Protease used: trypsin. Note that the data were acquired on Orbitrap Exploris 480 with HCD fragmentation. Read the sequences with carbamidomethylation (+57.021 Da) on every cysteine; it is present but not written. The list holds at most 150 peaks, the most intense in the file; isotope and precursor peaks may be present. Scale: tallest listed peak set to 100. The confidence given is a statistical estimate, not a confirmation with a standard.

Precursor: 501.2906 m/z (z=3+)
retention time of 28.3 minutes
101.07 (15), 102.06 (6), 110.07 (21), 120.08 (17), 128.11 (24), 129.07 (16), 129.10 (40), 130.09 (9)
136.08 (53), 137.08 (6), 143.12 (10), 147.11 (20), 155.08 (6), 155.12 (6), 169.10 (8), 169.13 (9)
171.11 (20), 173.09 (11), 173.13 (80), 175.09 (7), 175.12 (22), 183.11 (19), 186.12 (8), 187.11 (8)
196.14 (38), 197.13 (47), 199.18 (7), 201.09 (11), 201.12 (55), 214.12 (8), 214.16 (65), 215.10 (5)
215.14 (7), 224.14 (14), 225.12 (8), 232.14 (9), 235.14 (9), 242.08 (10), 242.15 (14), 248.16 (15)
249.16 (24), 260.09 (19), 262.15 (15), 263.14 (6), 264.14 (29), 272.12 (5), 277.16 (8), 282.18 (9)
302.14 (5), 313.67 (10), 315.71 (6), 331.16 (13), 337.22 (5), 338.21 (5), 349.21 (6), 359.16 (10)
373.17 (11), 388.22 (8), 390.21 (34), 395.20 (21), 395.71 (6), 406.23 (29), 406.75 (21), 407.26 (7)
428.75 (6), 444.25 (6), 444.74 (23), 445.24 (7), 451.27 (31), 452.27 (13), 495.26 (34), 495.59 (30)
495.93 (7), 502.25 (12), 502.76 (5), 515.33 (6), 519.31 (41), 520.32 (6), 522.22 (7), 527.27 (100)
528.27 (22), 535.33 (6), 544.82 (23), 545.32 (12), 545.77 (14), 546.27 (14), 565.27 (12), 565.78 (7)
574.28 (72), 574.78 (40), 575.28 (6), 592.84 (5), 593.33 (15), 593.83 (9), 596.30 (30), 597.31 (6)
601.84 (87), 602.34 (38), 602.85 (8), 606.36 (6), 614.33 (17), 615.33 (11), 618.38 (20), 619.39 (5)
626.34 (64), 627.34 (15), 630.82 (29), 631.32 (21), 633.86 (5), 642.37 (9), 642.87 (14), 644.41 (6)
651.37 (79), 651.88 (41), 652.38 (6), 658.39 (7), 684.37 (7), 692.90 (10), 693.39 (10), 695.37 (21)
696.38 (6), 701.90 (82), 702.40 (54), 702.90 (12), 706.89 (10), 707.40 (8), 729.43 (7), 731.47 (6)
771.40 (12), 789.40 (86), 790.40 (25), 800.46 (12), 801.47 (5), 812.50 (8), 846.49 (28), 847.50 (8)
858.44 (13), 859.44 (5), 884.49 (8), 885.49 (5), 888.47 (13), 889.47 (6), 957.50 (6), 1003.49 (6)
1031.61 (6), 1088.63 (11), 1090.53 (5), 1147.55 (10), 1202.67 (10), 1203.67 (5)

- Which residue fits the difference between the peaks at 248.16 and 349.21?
  Gap: 101.05 | Match: threonine (T) | Residue mass: 101.05

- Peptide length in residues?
  The peptide has 15 residues.

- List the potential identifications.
  VTVNGGKDIVLGTTK - high

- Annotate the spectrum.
  129.10	y1-H2O
130.09	y1-NH3
147.11	y1
173.13	a2
183.11	b2-H2O
201.12	b2
248.16	y2
282.18	b3-H2O
349.21	y3
388.22	y4-H2O
406.23	y4
519.31	y5
520.32	y5 isotope
544.82	y11++
545.32	y11++ isotope
592.84	y12-H2O++
593.33	y12-NH3++
593.83	y12-NH3++ isotope
601.84	y12++
602.34	y12++ isotope
602.85	y12++ 2nd isotope
618.38	y6
619.39	y6 isotope
642.37	y13-H2O++
642.87	y13-NH3++
651.37	y13++
651.88	y13++ isotope
652.38	y13++ 2nd isotope
692.90	y14-H2O++
693.39	y14-H2O++ isotope
701.90	y14++
702.40	y14++ isotope
702.90	y14++ 2nd isotope
731.47	y7
771.40	b8
846.49	y8
847.50	y8 isotope
884.49	b9
885.49	b9 isotope
1031.61	y10
1088.63	y11
1202.67	y12
1203.67	y12 isotope
Further peaks fit a co-eluting peptide: QILGSDVYVHQSR, charge 3, m/z 501.26; its peaks: y1 175.12, b2 242.15, y2 262.15, y3 390.21, y4 527.27, y5 626.34, y6 789.40, y7 888.47, y8 1003.49, y9 1090.53, y10 1147.55